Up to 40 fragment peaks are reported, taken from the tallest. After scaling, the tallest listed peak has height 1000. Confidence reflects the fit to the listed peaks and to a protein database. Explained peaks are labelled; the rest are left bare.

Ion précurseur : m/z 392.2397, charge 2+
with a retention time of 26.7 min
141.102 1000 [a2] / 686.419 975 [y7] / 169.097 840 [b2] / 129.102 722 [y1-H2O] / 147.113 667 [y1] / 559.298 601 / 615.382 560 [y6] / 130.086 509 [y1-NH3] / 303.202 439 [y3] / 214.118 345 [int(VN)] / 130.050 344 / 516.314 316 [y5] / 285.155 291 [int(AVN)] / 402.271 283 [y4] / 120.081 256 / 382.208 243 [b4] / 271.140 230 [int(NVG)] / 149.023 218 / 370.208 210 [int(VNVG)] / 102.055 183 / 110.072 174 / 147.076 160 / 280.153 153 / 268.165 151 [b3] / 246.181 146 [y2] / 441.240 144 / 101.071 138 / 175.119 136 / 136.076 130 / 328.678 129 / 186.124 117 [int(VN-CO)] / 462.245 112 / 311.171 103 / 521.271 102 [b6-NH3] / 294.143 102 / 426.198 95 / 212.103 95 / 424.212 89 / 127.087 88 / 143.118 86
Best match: PAVNVGVK
Assignment confidence: 0.99
Competing matches: none
Mods: none
Intensity explained: 70%
Bonds covered: 7 of 7
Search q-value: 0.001
Precursor neutral mass: 782.465 Da

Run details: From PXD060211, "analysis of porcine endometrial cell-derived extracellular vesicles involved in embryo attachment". Sample: Sus scrofa domesticus. Sample conditions: strain: primary endometrial cells; material: extracellular vesicles from cell culture medium; medium: DMEM without fetal bovine serum. enzyme=trypsin. Spectra from Q Exactive.